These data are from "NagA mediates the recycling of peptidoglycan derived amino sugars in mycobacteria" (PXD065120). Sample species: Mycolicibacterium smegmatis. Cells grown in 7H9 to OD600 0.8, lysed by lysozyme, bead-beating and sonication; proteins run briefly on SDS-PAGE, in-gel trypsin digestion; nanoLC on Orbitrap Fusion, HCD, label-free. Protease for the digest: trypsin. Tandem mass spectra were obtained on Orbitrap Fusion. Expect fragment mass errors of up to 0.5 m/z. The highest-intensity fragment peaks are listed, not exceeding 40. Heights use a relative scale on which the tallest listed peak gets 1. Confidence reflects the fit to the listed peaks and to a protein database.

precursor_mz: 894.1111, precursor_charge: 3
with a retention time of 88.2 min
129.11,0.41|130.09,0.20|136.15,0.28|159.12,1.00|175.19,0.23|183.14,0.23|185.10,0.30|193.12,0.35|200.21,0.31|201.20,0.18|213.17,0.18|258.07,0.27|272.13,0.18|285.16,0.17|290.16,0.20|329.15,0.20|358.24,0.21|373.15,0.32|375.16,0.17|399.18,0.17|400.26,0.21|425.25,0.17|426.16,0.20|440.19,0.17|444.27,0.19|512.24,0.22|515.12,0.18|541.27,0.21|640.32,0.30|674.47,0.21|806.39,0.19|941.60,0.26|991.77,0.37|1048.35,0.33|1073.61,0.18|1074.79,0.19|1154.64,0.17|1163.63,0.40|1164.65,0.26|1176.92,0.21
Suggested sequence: AAWDAALTAATAEHHPDLVVSAGFMK
Chance of being right: 90%
Modified residues: none | Formula: C120H182N32O36S | Matched intensity: 45% | From protein: Phosphoribosylglycinamide formyltransferase (purN, I7FKH1) | Observed mass: 2679.311 Da
Peak assignments: imm(W) 159.12; y1-H2O 129.11; y11 1163.63; y19++ 991.77; y20++ 1048.35; y6 640.32; y11 M+1 1164.65; y23++ 1176.92; b4-H2O 426.16; b3 329.15; y21-H2O++ 1074.79; b4 444.27; b5 515.12; y3++ 213.17; y3 425.25